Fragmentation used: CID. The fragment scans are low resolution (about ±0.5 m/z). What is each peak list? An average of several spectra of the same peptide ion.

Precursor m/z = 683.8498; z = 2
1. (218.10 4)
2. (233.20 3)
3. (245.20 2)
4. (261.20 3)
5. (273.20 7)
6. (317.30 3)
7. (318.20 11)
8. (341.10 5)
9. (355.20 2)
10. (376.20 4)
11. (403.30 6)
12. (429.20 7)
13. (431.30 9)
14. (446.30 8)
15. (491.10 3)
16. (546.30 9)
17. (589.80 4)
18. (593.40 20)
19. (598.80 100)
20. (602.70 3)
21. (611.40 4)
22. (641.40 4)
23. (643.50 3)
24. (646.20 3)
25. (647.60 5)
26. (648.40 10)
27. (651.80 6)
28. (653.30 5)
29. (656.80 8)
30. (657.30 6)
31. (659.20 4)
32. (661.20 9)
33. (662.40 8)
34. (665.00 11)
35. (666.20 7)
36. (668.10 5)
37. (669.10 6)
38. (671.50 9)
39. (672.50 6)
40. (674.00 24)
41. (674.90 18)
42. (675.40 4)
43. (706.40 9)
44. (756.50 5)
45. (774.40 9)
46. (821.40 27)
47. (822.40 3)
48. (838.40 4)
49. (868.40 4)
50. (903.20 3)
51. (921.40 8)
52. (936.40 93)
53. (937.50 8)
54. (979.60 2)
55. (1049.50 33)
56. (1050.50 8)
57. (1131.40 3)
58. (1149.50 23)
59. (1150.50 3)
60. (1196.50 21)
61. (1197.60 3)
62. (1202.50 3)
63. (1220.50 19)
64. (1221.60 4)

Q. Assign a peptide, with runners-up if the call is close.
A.
- AVFLDDIM[Oxidation]EVAK (99%)

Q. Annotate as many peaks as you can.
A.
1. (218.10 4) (y2)
2. (233.20 3) (unknown)
3. (245.20 2) (unknown)
4. (261.20 3) (unknown)
5. (273.20 7) (unknown)
6. (317.30 3) (y3)
7. (318.20 11) (b3)
8. (341.10 5) (unknown)
9. (355.20 2) (unknown)
10. (376.20 4) (unknown)
11. (403.30 6) (a4)
12. (429.20 7) (y4-NH3)
13. (431.30 9) (b4)
14. (446.30 8) (y4)
15. (491.10 3) (unknown)
16. (546.30 9) (b5)
17. (589.80 4) (unknown)
18. (593.40 20) (y5)
19. (598.80 100) (y10^2+)
20. (602.70 3) (unknown)
21. (611.40 4) (unknown)
22. (641.40 4) (unknown)
23. (643.50 3) (unknown)
24. (646.20 3) (unknown)
25. (647.60 5) (unknown)
26. (648.40 10) (y11^2+)
27. (651.80 6) (unknown)
28. (653.30 5) (unknown)
29. (656.80 8) (unknown)
30. (657.30 6) (unknown)
31. (659.20 4) (unknown)
32. (661.20 9) (b6)
33. (662.40 8) (unknown)
34. (665.00 11) (unknown)
35. (666.20 7) (unknown)
36. (668.10 5) (unknown)
37. (669.10 6) (unknown)
38. (671.50 9) (unknown)
39. (672.50 6) (unknown)
40. (674.00 24) (unknown)
41. (674.90 18) (unknown)
42. (675.40 4) (unknown)
43. (706.40 9) (y6)
44. (756.50 5) (b7-H2O)
45. (774.40 9) (b7)
46. (821.40 27) (y7)
47. (822.40 3) (y7 isotope)
48. (838.40 4) (unknown)
49. (868.40 4) (unknown)
50. (903.20 3) (unknown)
51. (921.40 8) (b8)
52. (936.40 93) (y8)
53. (937.50 8) (y8 isotope)
54. (979.60 2) (unknown)
55. (1049.50 33) (y9)
56. (1050.50 8) (b9)
57. (1131.40 3) (unknown)
58. (1149.50 23) (b10)
59. (1150.50 3) (b10 isotope)
60. (1196.50 21) (y10)
61. (1197.60 3) (y10 isotope)
62. (1202.50 3) (b11-H2O)
63. (1220.50 19) (b11)
64. (1221.60 4) (b11 isotope)